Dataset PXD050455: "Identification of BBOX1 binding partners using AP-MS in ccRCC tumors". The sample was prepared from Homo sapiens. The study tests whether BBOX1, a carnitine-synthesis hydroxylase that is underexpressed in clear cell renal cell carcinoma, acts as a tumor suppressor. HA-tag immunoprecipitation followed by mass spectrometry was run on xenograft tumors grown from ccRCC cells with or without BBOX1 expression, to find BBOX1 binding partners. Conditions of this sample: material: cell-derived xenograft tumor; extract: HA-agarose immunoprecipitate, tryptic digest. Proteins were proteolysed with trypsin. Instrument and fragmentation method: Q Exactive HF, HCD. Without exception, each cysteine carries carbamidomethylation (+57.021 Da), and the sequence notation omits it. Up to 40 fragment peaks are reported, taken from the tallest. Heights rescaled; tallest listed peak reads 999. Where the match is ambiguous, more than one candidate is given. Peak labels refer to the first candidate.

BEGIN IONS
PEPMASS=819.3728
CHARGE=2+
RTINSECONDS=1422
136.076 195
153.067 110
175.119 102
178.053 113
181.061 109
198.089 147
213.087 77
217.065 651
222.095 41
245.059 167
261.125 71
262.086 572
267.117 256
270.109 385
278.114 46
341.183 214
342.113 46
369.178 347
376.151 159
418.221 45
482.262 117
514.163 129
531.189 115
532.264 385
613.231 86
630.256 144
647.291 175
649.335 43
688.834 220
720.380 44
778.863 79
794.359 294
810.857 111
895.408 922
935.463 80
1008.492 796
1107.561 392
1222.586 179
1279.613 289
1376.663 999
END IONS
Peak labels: nothing assigned
Peptide matches: unidentified
Precursor neutral mass: 1636.731 Da